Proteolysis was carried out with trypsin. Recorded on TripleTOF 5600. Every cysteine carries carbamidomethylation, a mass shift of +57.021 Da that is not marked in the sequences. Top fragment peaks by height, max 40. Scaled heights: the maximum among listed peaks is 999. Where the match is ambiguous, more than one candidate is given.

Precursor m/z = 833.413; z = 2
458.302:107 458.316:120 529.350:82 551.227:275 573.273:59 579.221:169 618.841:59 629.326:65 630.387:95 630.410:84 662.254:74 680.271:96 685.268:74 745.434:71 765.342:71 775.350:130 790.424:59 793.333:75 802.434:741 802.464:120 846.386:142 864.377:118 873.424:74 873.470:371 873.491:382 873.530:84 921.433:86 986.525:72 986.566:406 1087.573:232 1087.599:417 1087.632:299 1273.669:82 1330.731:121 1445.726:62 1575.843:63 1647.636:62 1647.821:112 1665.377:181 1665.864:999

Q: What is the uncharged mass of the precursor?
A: (m/z − 1.00728) × 2 = 1664.811 Da.

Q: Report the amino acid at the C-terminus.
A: The residue is arginine (R).

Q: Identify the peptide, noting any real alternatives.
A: GYDGWTLAGDTAGLIR
Match confidence: 0.99

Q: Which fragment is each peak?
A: 458.302: y_4; 529.350: y_5 +A; 630.387: y_6 +T; 745.434: y_7 +D; 802.434: y_8 +G; 873.470: y_9 +A; 986.566: y_10 +L; 1087.599: y_11 +T; 1273.669: y_12 +W; 1330.731: y_13 +G; 1445.726: y_14 +D; 579.221: b_5; 680.271: b_6 +T; 793.333: b_7 +L; 864.377: b_8 +A; 921.433: b_9 +G; 662.254: b_6-H2O; 775.350: b_7-H2O; 846.386: b_8-H2O; 551.227: a_5; 765.342: a_7

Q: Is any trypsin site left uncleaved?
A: No site was missed.

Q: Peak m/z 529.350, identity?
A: m/z 529.350 is assigned as y_5, that is, the last 5 residues (AGLIR), charge 1+.